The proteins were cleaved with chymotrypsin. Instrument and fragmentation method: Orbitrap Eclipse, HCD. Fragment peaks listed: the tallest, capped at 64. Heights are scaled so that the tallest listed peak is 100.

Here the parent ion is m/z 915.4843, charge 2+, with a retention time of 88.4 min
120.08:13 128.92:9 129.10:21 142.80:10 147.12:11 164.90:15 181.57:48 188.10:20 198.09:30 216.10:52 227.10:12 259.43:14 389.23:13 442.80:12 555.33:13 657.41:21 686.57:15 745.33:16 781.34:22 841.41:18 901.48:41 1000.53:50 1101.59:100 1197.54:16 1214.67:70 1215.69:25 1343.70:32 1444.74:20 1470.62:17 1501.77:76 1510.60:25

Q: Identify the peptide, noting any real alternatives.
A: NTLGTEITVEDQLARGL (almost certain)

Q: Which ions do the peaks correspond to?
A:
657.41,y(6)
901.48,y(8)
1000.53,y(9)
1101.59,y(10)
1214.67,y(11)
1343.70,y(12)
1444.74,y(13)
1501.77,y(14)
216.10,b(2)
198.09,b(2)-H2O
841.41,b(16)-NH3^2+
188.10,a(2)

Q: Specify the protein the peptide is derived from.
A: Non-selective voltage-gated ion channel VDAC1 (VDAC1, P21796), residues 79 to 95.

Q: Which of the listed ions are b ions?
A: b2.

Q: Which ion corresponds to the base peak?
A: Assignment for m/z 1101.59: y(10), i.e. the last 10 residues (TVEDQLARGL), charge 1+.